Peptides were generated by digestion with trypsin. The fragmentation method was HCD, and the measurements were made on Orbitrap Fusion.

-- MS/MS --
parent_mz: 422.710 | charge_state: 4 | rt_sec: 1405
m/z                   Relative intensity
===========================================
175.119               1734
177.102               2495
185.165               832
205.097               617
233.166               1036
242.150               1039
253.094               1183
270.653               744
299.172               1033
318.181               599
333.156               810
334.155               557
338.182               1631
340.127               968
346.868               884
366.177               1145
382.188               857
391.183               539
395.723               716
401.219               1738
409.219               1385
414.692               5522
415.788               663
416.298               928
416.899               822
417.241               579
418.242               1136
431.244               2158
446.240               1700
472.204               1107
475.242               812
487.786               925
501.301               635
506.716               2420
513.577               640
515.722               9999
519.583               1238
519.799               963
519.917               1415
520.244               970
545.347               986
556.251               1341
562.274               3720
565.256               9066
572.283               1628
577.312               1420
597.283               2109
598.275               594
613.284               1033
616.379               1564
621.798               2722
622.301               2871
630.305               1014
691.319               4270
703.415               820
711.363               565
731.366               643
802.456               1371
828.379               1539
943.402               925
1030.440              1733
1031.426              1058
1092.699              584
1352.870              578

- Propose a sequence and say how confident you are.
  IQGFIVSDHQ(+0.98)SHYR
Posterior probability: 0.99

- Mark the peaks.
  175.119 y1
177.102 int(GF-28)
205.097 int(GF)
242.150 b2
253.094 int(DH)
299.172 b3
318.181 int(GFI)
333.156 int(QGF)
338.182 y2
340.127 int(SDH)
414.692 y6^2
446.240 b4
472.204 y7^2
475.242 y3
506.716 y8-18^2
515.722 y8^2
556.251 y9-18^2
562.274 y4
565.256 y9^2
613.284 y10-17^2
621.798 y10^2
622.301 y10^2+i
691.319 y5
828.379 y6
943.402 y7
1030.440 y8

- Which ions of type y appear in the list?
  y1, y2, y3, y4, y5, y6, y7, y8, y9 and y10.

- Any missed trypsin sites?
  Zero.

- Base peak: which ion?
  Peak at m/z 515.722, assigned y8^2: the last 8 residues (SDHQSHYR), charge 2+.

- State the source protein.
  Putative NADP-dependent oxidoreductase YfmJ (yfmJ, A0A0D8FYT8), residues 270 to 283.